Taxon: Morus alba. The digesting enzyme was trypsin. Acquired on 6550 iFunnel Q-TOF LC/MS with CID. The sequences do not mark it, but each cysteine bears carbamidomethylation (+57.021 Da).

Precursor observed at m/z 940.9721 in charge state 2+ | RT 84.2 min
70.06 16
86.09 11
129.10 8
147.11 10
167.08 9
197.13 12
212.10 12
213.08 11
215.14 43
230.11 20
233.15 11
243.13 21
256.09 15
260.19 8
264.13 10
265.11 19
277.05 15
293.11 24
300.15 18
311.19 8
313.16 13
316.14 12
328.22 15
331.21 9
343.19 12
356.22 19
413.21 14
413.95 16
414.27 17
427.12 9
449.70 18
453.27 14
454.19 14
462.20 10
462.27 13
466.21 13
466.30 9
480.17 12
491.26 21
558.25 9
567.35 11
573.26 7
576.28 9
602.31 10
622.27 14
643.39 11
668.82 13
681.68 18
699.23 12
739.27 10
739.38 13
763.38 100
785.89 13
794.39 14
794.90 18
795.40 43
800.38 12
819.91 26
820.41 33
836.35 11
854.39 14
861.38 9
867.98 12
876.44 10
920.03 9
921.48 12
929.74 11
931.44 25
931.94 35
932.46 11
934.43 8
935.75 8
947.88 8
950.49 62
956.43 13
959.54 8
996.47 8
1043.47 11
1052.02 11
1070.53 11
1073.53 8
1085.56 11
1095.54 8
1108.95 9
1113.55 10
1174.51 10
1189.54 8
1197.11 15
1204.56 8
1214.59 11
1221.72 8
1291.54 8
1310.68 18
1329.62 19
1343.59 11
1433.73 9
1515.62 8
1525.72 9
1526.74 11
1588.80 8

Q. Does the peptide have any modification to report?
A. None.

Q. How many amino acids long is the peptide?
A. Peptide length = 16 residues.

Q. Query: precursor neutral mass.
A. Using (m/z − 1.00728) × 2, the mass is 1879.930 Da.

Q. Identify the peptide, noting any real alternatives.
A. LEIPVDTYPNFNFVGR
Certainty: strong, 90%

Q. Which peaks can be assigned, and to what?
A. 70.06: Imm-P, 86.09: Imm-L/I, 215.14: a2, 243.13: b2, 328.22: a3, 331.21: y3, 356.22: b3, 453.27: b4, 739.38: y6, 763.38: y13++, 819.91: y14++, 820.41: y14++ iso1, 932.46: parent-NH3++, 950.49: y8, 1113.55: y9, 1214.59: y10, 1329.62: y11, 1525.72: y13

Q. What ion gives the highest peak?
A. The identity of the m/z 763.38 peak is y13++: the last 13 residues (PVDTYPNFNFVGR), charge 2+.

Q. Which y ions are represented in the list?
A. y3, y6, y8, y9, y10, y11, y13 and y14.

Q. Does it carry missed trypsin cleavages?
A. The peptide contains none.